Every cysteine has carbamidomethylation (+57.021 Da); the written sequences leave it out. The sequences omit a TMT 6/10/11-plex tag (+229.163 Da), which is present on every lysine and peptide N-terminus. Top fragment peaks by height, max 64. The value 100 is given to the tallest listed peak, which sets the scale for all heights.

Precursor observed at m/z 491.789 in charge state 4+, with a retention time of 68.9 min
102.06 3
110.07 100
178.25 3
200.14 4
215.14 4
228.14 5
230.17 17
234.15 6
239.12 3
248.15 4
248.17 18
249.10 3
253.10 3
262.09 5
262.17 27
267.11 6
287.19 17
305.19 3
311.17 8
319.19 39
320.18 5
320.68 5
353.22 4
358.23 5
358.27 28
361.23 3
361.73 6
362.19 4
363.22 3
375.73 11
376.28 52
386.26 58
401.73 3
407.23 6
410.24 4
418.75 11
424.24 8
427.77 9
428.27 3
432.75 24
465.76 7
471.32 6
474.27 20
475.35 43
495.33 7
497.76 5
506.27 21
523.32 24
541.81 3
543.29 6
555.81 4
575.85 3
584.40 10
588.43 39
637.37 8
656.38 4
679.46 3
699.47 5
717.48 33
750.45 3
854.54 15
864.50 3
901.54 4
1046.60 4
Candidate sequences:
  GVHNLNM(ox)VHELVK, firm
Modified residues: oxidation on M7 | Formula: C81[13C]8H148N22[15N]2O23S | Monoisotopic mass: 1963.1079 Da | Matched intensity: 78% | Cleavages seen: 12 of 12 | Neutral mass: 1963.127 Da | Peptide ends: one end was not made by the enzyme | Residues the ladder does not order: none
Explained peaks: 102.06 = immonium E; 110.07 = immonium H; 200.14 = int. NL-CO; 228.14 = int. NL; 230.17 = intact tag; 239.12 = int. HE-CO; 249.10 = int. HE-H2O; 262.09 = int. NM(ox); 262.17 = b3++; 267.11 = int. HE; 287.19 = b1; 319.19 = b4++; 358.27 = a2; 375.73 = b5++; 376.28 = y1; 386.26 = b2; 424.24 = b6-NH3++; 427.77 = y5++; 432.75 = b6++; 475.35 = y2; 495.33 = a3; 497.76 = b7-NH3++; 506.27 = b7++; 523.32 = b3; 555.81 = b8++; 588.43 = y3; 637.37 = b4; 699.47 = y4-H2O; 717.48 = y4; 750.45 = b5; 854.54 = y5; 864.50 = b6; 1046.60 = b8-CH4SO

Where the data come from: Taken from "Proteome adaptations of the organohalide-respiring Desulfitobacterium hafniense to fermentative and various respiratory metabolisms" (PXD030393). Source species: Desulfitobacterium hafniense DCB-2. Conditions of this sample: strain: DCB-2; material: cells; extract: OFF-Gel peptide fraction; fraction: 09. Proteins were subjected to digestion with trypsin. Fragment spectra were generated by HCD and measured on Orbitrap Fusion Lumos.